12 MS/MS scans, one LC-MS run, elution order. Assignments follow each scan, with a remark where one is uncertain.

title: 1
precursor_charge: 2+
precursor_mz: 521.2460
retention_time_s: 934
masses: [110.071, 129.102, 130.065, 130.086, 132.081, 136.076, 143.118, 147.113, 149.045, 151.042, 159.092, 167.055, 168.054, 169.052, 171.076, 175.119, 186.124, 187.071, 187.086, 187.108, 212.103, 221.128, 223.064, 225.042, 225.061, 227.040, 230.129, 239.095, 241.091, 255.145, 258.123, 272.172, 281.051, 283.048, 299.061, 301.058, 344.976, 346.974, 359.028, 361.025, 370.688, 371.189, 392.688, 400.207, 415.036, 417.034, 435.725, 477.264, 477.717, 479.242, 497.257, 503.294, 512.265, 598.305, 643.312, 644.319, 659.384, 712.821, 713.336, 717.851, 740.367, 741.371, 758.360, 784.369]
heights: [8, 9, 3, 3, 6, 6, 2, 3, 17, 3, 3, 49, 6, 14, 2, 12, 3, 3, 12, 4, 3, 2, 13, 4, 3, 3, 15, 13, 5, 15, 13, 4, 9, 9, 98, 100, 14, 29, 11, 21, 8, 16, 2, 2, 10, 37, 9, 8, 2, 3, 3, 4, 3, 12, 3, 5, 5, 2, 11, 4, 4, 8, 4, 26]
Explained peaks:
110.071,imm H
159.092,imm W
175.119,y1+
230.129,a2+
258.123,b2+
392.688,y7++
497.257,y4+
598.305,y5+
713.336,y6+
784.369,y7+
Ranked matches: {"AWADTANHR": "good, 90%"}
Calculated monoisotopic mass: 1040.4788 Da | Precursor mass error: -1.3 ppm | From protein: Predicted phosphoglycerate mutase (A0A0F7SMA4)

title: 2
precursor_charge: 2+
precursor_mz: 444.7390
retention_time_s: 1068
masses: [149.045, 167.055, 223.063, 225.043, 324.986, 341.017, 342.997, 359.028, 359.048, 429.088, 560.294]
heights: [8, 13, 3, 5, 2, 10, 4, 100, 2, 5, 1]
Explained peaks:
560.294,y4+
Ranked matches: {"TGAVTFHR": "tentative, 60%"}

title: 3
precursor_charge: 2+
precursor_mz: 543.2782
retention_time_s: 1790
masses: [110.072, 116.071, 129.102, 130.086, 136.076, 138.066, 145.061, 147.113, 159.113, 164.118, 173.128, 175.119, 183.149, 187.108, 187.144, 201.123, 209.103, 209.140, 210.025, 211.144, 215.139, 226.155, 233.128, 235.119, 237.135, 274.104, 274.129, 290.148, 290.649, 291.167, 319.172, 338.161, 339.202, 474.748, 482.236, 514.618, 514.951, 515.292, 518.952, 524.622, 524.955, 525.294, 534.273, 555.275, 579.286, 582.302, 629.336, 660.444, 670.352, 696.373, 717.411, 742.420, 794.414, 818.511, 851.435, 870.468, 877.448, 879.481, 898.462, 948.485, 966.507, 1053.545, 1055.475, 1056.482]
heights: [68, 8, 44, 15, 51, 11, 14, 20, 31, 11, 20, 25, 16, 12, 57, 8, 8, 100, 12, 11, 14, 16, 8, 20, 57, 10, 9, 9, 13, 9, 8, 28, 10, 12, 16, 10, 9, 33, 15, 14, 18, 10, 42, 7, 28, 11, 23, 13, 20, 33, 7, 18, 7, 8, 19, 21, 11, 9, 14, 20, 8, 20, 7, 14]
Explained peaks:
110.072,imm H
175.119,y1+
235.119,b2+
274.129,b3-H2O+
474.748,y9++
534.273,precursor-H2O++
794.414,y7+
851.435,y8+
948.485,y9+
Ranked matches: {"HPGSLANSFR": "good, 90%"}
Calculated monoisotopic mass: 1084.5414 Da | Precursor mass error: +0.4 ppm | From protein: Mediator of RNA polymerase II transcription subunit 6 (MED6, A0A0F7SXU2)
Looks chimeric with: HVPLQSSHLNPATAR [z=3] - b2+ 237.135, y5+ 515.292, y6+ 629.336, y7+ 742.420, y8+ 879.481, y9+ 966.507, y10+ 1053.545

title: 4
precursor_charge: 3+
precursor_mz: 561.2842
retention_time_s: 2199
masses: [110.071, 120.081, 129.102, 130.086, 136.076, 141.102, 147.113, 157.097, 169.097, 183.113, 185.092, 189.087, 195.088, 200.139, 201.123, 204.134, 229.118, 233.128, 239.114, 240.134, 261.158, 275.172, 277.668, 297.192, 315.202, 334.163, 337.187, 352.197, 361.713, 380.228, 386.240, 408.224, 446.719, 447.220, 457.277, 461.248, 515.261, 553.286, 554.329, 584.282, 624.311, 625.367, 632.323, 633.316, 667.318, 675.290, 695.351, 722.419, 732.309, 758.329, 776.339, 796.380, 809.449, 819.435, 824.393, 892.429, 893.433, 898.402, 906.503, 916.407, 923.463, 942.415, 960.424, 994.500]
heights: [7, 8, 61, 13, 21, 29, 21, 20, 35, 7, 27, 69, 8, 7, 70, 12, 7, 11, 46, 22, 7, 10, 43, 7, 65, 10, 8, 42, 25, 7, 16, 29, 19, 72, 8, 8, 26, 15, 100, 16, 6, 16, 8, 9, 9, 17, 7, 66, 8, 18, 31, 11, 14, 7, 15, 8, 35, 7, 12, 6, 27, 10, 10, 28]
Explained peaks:
110.071,imm H
129.102,y1-H2O+
130.086,y1-NH3+
136.076,imm Y
141.102,int PA-CO
147.113,y1+
157.097,int PS-CO
169.097,int PA
185.092,int PS
201.123,y2-NH3+
239.114,b2+
240.134,int APA
277.668,y6++
297.192,y3-H2O+
315.202,y3+
337.187,int PAPA
352.197,b3+
361.713,y8++
386.240,y4+
408.224,int PAPAA
457.277,y5+
515.261,b4+
554.329,y6+
625.367,y7+
675.290,b5+
722.419,y8+
758.329,b6-H2O+
776.339,b6+
809.449,y9+
906.503,y10+
942.415,b8-H2O+
960.424,b8+
Ranked matches: {"THLYC(+57.02)TPSPAPAAPAK": "firm, 99%"}
Calculated monoisotopic mass: 1680.8294 Da | Precursor mass error: +0.8 ppm | From protein: Glycoside hydrolase family 63 protein (A0A0F7SUM5)
Looks chimeric with: KAVEAYWAGK [z=2] - b2+ 200.139, y2+ 204.134, y3+ 275.172, y4+ 461.248, y5+ 624.311, y6+ 695.351, y7+ 824.393, y8+ 923.463, y9+ 994.500

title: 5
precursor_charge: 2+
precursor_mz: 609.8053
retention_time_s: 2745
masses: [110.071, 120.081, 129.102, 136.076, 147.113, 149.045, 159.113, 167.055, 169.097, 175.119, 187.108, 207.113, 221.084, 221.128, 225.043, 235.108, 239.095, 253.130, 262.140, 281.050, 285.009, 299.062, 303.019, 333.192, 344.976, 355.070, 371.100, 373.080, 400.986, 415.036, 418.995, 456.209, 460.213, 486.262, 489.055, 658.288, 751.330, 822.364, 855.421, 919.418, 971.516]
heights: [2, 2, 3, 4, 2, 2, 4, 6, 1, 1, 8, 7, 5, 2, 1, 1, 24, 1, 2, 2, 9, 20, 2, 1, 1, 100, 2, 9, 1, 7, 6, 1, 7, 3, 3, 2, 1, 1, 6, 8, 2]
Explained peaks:
129.102,y1-H2O+
147.113,y1+
159.113,a2+
169.097,b2-H2O+
187.108,b2+
262.140,y2+
460.213,y8++
751.330,y6+
822.364,y7+
855.421,y8-CH4SO+
919.418,y8+
Ranked matches: {"SVIPANM(+15.99)LDDK": "good, 90%"}
Calculated monoisotopic mass: 1217.5962 Da | Precursor mass error: -0.1 ppm | From protein: S-adenosylmethionine synthase (A0A0F7SXZ6)

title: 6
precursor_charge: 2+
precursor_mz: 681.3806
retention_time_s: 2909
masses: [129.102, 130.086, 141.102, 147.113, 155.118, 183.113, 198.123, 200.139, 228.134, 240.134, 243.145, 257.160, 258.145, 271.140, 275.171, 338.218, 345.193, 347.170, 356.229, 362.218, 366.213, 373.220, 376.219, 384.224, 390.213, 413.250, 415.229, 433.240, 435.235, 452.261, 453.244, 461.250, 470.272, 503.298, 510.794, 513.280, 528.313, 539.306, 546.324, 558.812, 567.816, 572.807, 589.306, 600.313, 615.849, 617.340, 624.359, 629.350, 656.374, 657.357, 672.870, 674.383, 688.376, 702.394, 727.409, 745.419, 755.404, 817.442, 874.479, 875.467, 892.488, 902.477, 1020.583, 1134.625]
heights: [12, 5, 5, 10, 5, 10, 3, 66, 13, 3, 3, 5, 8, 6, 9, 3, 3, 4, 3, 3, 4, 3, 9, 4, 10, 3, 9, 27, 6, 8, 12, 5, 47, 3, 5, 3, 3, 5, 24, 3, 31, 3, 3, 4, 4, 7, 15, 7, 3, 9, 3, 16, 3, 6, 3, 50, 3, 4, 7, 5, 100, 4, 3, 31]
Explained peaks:
129.102,y1-H2O+
130.086,y1-NH3+
147.113,y1+
200.139,a2+
228.134,b2+
257.160,y2-H2O+
258.145,y2-NH3+
275.171,y2+
347.170,int FAQ
356.229,int LK(+114.04)
362.218,int K(+114.04)F-CO
376.219,y3+
390.213,int K(+114.04)F
415.229,y4-H2O+
433.240,y4+
452.261,b3-H2O+
453.244,b3-NH3+
461.250,int K(+114.04)FA
470.272,b3+
503.298,int LK(+114.04)F
528.313,y5-H2O+
546.324,y5+
558.812,y9-H2O++
567.816,y9++
589.306,int K(+114.04)FAQ
600.313,b4-NH3+
615.849,y10-NH3++
617.340,b4+
624.359,y10++
656.374,y6-H2O+
657.357,y6-NH3+
672.870,precursor-NH3++
674.383,y6+
688.376,b5+
727.409,y7-H2O+
745.419,y7+
874.479,y8-H2O+
875.467,y8-NH3+
892.488,y8+
1134.625,y9+
Ranked matches: {"NLK(+114.04)FAQLGTQK": "firm, 99%"}
Calculated monoisotopic mass: 1360.7463 Da | Precursor mass error: +0.3 ppm | From protein: 60S ribosomal protein L29 (A0A0F7SH11)

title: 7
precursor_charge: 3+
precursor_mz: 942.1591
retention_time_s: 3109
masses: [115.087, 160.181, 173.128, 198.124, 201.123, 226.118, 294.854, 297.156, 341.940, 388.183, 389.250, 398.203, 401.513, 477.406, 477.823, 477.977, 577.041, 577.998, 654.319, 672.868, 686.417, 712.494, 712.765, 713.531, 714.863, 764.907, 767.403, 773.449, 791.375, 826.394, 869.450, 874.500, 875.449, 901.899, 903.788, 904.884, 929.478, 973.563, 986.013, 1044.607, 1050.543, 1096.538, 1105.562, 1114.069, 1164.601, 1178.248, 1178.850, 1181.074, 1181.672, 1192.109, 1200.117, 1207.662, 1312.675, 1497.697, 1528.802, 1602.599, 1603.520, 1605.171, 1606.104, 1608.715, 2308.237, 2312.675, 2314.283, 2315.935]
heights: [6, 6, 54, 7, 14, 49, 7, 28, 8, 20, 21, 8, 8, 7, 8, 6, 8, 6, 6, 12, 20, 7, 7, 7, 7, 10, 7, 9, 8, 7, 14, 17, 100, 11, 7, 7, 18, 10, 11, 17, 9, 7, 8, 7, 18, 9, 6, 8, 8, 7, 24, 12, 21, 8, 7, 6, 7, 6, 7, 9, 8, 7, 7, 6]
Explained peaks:
173.128,a2+
201.123,b2+
297.156,int PQA
389.250,y2+
398.203,int PQAT
654.319,int PQATQQ
672.868,y11++
686.417,y5+
764.907,y13++
773.449,y6+
874.500,y7+
875.449,y23+++
929.478,y16++
973.563,y8+
986.013,y17++
1044.607,y9+
1050.543,b10-H2O+
1105.562,y19-NH3++
1114.069,y19++
1164.601,y20++
1200.117,y21++
1207.662,y10+
1312.675,y23++
1528.802,y13+
Ranked matches: {"TVPQATQQITNNPSHYAVTSPTVK(+114.04)K": "fair, 70%", "TVPQATQQITNNPSHYAVTSPTVKK(+114.04)": "speculative, 30%"}
From protein: Uncharacterized protein (A0A0F7SSD1)

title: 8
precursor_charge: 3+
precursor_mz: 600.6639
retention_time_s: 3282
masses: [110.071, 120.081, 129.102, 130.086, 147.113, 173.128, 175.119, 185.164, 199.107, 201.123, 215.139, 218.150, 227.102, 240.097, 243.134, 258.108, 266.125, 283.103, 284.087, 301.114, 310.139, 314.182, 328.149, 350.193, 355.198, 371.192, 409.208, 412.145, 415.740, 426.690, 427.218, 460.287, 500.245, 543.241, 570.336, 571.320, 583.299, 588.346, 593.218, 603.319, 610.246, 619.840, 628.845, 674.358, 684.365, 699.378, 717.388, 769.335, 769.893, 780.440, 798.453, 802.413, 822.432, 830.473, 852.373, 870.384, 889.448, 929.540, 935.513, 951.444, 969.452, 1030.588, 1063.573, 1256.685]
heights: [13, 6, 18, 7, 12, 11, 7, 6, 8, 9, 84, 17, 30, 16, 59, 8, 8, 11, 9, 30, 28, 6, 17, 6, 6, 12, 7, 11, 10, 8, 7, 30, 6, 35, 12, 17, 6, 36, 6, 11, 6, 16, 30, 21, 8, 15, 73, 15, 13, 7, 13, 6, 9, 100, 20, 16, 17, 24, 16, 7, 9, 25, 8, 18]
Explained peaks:
120.081,imm F
129.102,a2+
175.119,y1+
603.319,y5+
674.358,y6+
780.440,b8-H2O+
798.453,b8+
802.413,y7+
889.448,y8+
Ranked matches: {"VGFKPPATISQAQQTAR": "good, 90%"}
Calculated monoisotopic mass: 1798.9690 Da | Precursor mass error: +0.5 ppm | From protein: Chorismate synthase (A0A0F7SF34)

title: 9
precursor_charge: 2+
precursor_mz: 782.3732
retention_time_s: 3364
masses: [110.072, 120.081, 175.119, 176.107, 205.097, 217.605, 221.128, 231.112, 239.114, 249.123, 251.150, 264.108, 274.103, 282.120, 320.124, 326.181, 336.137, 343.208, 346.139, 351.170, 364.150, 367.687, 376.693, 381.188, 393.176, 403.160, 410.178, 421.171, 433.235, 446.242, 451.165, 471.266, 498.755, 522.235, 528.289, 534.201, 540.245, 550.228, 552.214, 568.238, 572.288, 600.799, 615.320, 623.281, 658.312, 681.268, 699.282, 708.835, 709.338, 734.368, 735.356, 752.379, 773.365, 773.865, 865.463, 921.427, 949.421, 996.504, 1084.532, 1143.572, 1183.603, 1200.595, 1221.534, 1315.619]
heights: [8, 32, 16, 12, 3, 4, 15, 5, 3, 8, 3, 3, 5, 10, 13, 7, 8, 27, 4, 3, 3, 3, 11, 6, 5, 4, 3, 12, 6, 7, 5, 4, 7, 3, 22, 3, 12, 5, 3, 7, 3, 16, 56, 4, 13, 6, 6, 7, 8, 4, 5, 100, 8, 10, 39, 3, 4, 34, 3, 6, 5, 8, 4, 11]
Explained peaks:
110.072,imm H
120.081,imm F
175.119,y1+
205.097,int GF
221.128,a2+
231.112,b2-H2O+
249.123,b2+
251.150,int IH
264.108,int HSG-H2O
274.103,int TDG
282.120,int HSG
320.124,int DGF
326.181,y3-NH3+
336.137,int GFM
343.208,y3+
346.139,b3-H2O+
364.150,b3+
367.687,y7-H2O++
376.693,y7++
393.176,a4+
403.160,b4-H2O+
410.178,int HSGQ
421.171,b4+
433.235,y8++
451.165,int DGFM
471.266,y4+
498.755,y9++
528.289,y5+
540.245,a5+
550.228,b5-H2O+
568.238,b5+
572.288,y10++
600.799,y11++
615.320,y6+
658.312,y12++
681.268,b6-H2O+
699.282,b6+
708.835,y13++
709.338,y13++ M+1
734.368,y7-H2O+
735.356,y7-NH3+
752.379,y7+
773.365,precursor-H2O++
773.865,precursor-NH3++
865.463,y8+
921.427,a8+
949.421,b8+
996.504,y9+
1143.572,y10+
1200.595,y11+
1221.534,b11+
1315.619,y12+
Ranked matches: {"FTDGFMIHSGQPAR": "firm, 99%"}
Calculated monoisotopic mass: 1562.7300 Da | Precursor mass error: +1.2 ppm | From protein: 40S ribosomal protein S3 (A0A0F7SFI7)

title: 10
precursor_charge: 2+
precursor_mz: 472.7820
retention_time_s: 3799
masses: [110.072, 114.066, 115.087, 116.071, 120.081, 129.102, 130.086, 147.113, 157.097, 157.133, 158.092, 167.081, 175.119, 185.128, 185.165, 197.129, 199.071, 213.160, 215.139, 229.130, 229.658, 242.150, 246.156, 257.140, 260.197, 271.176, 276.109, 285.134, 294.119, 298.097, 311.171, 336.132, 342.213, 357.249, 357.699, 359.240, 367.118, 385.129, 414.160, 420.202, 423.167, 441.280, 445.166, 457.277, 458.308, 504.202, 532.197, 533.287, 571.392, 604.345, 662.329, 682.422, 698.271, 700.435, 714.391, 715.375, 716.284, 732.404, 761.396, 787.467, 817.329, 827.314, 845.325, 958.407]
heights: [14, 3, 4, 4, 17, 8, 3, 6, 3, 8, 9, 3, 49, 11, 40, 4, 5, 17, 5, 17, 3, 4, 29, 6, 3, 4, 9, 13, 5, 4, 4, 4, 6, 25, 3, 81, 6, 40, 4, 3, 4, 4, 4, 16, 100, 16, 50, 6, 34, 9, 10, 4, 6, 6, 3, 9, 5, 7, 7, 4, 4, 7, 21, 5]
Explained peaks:
120.081,imm F
129.102,y1-H2O+
130.086,y1-NH3+
147.113,y1+
185.165,a2+
213.160,b2+
342.213,y3-H2O+
457.277,y4+
604.345,y5+
715.375,y6-NH3+
732.404,y6+
Ranked matches: {"VLQFPNVK": "good, 90%"}
Calculated monoisotopic mass: 943.5491 Da | Precursor mass error: +0.4 ppm | From protein: Thiamine thiazole synthase (A0A0F7SY35)
Looks chimeric with: SC(+57.02)HFPSEIVIAR [z=3] - y1+ 175.119, y2+ 246.156, y3+ 359.240, b3+ 385.129, y4+ 458.308, b4+ 532.197, y5+ 571.392, y6+ 700.435, b6+ 716.284, y7+ 787.467, b7+ 845.325, b8+ 958.407

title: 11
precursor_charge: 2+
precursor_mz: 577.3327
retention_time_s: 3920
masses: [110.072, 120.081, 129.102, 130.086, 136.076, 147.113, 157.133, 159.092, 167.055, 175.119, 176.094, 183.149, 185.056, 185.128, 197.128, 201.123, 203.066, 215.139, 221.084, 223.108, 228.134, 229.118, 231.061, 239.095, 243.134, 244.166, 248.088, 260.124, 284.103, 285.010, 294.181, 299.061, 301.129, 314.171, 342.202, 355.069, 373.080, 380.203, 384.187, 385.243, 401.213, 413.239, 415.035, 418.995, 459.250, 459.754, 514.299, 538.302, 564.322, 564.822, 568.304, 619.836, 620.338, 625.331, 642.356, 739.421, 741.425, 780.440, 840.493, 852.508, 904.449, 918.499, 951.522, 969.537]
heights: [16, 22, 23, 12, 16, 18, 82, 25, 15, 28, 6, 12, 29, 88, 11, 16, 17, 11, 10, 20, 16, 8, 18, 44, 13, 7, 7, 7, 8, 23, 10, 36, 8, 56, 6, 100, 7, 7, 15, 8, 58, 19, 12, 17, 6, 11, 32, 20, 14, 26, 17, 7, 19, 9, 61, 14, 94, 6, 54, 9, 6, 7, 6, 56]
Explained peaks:
157.133,a2+
175.119,y1+
185.128,b2+
201.123,int EV-CO
215.139,int LE-CO
228.134,int VQ
229.118,int EV
243.134,int LE
314.171,b3+
342.202,int LEV
384.187,y3-NH3+
385.243,a4+
401.213,y3+
413.239,b4+
514.299,y4+
625.331,y5-NH3+
642.356,y5+
741.425,y6+
840.493,y7+
951.522,y8-H2O+
969.537,y8+
Ranked matches: {"ALEVVQIPER": "firm, 99%"}
Calculated monoisotopic mass: 1152.6503 Da | Precursor mass error: +0.5 ppm | From protein: Glutamate dehydrogenase (gdhA, C6EVR5)

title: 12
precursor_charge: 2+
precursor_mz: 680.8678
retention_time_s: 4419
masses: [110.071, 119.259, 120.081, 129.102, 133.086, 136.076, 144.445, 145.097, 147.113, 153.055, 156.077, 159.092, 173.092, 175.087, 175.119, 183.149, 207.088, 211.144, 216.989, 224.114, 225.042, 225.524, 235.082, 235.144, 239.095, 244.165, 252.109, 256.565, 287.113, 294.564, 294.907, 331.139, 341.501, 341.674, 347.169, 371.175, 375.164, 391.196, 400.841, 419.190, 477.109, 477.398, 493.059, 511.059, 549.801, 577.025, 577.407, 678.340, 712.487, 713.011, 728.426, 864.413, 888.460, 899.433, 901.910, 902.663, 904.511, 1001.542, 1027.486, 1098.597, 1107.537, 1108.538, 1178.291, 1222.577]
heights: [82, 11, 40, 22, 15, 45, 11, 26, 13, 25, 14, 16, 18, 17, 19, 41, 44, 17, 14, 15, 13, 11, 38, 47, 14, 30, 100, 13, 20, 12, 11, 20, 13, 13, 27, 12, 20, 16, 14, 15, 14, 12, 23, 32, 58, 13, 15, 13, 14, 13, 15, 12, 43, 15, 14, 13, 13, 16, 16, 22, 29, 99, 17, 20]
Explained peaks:
129.102,y1-H2O+
136.076,imm Y
147.113,y1+
235.144,a2+
244.165,y2+
549.801,y10++
728.426,y7+
888.460,y8+
1001.542,y9+
1098.597,y10+
Ranked matches: {"YVPLC(+57.02)GVTNLPK": "firm, 99%"}
Calculated monoisotopic mass: 1359.7221 Da | Precursor mass error: -0.7 ppm | From protein: Oxysterol-binding protein (A0A0F7SHK6)

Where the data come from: The sample derives from Phaffia rhodozyma. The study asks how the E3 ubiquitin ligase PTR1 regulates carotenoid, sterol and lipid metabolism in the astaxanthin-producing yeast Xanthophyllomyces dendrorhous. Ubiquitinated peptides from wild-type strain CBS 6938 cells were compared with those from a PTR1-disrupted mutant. Sample conditions: strain: CBS 6938; material: cells; time: 12 h culture; extract: K-ε-GG ubiquitin remnant peptide enrichment. Enzymatic digestion was performed using trypsin. Acquisition details: instrument Q Exactive HF-X, fragmentation HCD.